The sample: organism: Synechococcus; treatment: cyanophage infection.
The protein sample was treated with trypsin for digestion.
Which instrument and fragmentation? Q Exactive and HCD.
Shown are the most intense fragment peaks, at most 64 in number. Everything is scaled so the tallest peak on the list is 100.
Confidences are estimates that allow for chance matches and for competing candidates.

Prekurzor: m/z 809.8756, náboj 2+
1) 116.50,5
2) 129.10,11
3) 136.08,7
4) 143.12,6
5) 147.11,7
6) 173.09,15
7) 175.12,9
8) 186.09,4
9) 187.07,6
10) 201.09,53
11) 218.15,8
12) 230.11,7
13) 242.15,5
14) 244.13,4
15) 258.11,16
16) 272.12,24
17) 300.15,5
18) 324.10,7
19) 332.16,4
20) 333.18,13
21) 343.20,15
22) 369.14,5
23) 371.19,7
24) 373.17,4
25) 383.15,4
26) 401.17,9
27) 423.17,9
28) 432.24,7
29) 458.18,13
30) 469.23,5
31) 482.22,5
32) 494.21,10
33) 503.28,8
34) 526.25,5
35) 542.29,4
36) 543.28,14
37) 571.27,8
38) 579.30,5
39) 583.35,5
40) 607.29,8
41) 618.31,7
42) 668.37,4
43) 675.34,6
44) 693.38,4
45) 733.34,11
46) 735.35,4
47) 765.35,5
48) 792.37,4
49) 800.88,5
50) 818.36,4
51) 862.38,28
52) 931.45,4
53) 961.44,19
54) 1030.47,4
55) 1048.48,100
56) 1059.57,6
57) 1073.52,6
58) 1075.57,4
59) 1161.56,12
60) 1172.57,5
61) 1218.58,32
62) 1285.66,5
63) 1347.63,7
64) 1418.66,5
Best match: AEAEGISVEDDAVDAK
ID confidence: 99%
Chemical formula: C66H107N17O30; Theoretical neutral mass: 1617.7370 Da; Matched intensity: 71%; Neutral mass: 1617.737 Da; Peptide ends: one end was not made by the enzyme
Peak identities: {"129.10": "y1-18", "147.11": "y1", "173.09": "a2", "187.07": "int EG", "201.09": "b2", "218.15": "y2", "244.13": "a3", "258.11": "int AEG", "272.12": "b3", "300.15": "int EGI", "333.18": "y3", "371.19": "int AEGI", "373.17": "a4", "383.15": "b4-18", "401.17": "b4", "432.24": "y4", "458.18": "b5", "503.28": "y5", "543.28": "a6", "571.27": "b6", "618.31": "y6", "733.34": "y7", "765.35": "y15-18^2", "862.38": "y8", "961.44": "y9", "1030.47": "y10-18", "1048.48": "y10", "1161.56": "y11", "1218.58": "y12", "1347.63": "y13", "1418.66": "y14"}